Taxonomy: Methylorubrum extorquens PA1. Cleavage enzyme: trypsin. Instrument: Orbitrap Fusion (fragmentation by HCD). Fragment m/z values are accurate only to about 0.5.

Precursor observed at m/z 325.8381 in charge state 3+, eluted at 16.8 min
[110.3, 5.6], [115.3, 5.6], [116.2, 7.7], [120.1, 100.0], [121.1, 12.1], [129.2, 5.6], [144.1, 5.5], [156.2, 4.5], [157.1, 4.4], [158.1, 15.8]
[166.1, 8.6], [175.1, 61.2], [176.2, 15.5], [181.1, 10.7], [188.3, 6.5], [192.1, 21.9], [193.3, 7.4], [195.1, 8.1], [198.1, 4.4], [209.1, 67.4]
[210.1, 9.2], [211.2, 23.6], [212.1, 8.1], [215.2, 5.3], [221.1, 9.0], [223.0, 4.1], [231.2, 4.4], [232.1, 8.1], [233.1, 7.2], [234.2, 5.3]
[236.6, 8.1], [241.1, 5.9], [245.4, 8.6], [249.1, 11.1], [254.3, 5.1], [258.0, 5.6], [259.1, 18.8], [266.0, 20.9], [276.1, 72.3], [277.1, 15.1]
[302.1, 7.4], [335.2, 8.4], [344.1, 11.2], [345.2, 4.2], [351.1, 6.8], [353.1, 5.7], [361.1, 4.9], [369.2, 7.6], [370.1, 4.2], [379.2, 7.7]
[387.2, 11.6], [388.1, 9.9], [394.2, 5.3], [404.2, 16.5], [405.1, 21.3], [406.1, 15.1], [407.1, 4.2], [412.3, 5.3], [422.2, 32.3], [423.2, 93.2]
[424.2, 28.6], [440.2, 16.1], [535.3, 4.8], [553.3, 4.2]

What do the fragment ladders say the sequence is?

With m/z 325.8381 and charge 3+, the precursor has a neutral mass of 974.492 Da.

The y ions, taken from the C-terminus, build up from water plus a proton (19.018):
y1 175.1: +156.1 = R
y2 276.1: +101.0 = T
y3 423.2: +147.1 = F
Last y ion to MH+: 552.3 = an open gap

The b ladder begins at 1.007 (a proton) and is read from the N-terminus:
b2 209.1: +208.1 = a gap that may be A + H (this step gives no order)
b3 266.0: +56.9 = G
b4 353.1: +87.1 = S
b5 440.2: +87.1 = S
b6 553.3: +113.1 = L/I
Remaining mass between the last b ion and MH+ - H2O: 404.2 = an open gap

Combined: <208.1>GSSLFTR. These steps give only the mass of each gap. L is written for L/I.

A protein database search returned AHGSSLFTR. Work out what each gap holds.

208.1: AH, 208.096 by calculation
Whole peptide: calculated 974.493 Da, measured 974.492.

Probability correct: 0.99
Assigned peaks:
ion	m/z
y1	175.1
y2	276.1
y3	423.2
b2	209.1
b3	266.0
b4	353.1
b5	440.2
b6	553.3
y1-NH3	158.1
y2-NH3	259.1
b5-H2O	422.2
a2	181.1
Imm-F	120.1
y3 isotope	424.2